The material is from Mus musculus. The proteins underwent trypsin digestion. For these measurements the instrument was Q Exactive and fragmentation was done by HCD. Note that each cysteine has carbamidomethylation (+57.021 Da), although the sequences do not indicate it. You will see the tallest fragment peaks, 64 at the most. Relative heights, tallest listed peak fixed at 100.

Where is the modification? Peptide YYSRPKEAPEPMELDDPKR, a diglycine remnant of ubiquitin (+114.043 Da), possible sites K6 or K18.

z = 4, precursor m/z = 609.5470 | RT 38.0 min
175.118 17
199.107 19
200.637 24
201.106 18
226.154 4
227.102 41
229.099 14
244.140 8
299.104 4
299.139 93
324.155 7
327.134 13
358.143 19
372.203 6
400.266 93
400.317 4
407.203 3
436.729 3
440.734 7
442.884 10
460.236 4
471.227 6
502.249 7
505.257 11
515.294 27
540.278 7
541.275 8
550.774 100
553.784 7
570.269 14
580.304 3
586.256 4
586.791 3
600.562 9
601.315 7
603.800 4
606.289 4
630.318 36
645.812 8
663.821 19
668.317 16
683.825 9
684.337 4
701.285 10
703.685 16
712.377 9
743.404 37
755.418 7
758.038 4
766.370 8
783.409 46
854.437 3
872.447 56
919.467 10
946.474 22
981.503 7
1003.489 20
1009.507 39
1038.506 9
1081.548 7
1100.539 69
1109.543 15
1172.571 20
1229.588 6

The ion evidence from y3 at 400.266, y9 2+ at 550.774 and y9 at 1100.539 matches a modified K6 and not a modification on K18. So it is K6: YYSRPK(gg)EAPEPMELDDPKR.

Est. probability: 99%
Ions assigned:
mz,ion
175.118,y1
199.107,internal PE-CO
200.637,y3 2+
201.106,internal PM-CO
226.154,internal PK
227.102,internal PE
229.099,internal PM
244.140,internal SR
299.139,a2
324.155,internal PEP
327.134,b2
358.143,internal EPM
372.203,y6 2+
400.266,y3
407.203,internal YSR
436.729,y7 2+
442.884,y11 3+
471.227,internal PMEL
502.249,y8 2+
515.294,y4
540.278,internal PK(gg)EA
550.774,y9 2+
570.269,b4
586.256,internal PMELD
603.800,b9 2+
606.289,y10-H2O 2+
630.318,y5
663.821,y11 2+
668.317,b10 2+
701.285,internal PMELDD
703.685,y17 3+
743.404,y6
758.038,y18 3+
766.370,internal PK(gg)EAPE
854.437,y7-H2O
872.447,y7
1003.489,y8
1038.506,b7
1081.548,a8
1100.539,y9
1109.543,b8
1229.588,y10